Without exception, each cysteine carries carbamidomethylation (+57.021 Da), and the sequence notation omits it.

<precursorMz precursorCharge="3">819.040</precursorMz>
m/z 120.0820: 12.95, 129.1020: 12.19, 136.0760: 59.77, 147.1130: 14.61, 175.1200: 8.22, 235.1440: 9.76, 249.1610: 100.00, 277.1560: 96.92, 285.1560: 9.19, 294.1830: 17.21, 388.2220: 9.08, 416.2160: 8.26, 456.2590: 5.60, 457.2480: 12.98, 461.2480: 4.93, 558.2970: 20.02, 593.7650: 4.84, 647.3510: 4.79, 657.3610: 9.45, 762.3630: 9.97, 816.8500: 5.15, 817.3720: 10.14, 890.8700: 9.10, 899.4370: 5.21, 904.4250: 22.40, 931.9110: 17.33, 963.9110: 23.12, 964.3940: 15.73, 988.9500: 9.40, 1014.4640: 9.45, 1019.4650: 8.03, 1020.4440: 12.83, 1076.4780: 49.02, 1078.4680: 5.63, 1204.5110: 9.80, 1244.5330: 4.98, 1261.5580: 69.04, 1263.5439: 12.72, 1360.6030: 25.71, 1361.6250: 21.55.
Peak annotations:
963.91 → y16^2+
931.91 → y16-CH4SO^2+
120.08 → immonium F
1020.44 → y17^2+
1014.46 → y9
388.22 → a5
416.22 → b5
175.12 → y1
899.44 → y8
816.85 → y14^2+
461.25 → y4
647.35 → y6
Peptide: ASSGLIFM[+15.9949]SCEELDHDSVSQAR
P(correct): 90%
Modifications: oxidation on M8
Share of listed intensity explained: 16%
Backbone bonds with an ion: 8 of 21
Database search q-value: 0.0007
Order taken from the database: A1-L5, F7-M8, S9-L13, H15-D16, S17-V18, S19-A21

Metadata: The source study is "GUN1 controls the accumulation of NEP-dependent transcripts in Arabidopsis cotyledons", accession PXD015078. The biological source of the sample is Arabidopsis thaliana. Conditions of this sample: strain: Col-0; genotype: wild type; material: seedlings (cotyledons); treatment: none (no lincomycin); time: 6 days after sowing; extract: soluble protein fraction. Peptides were generated by digestion with trypsin. Mass spectrometer used: Q Exactive.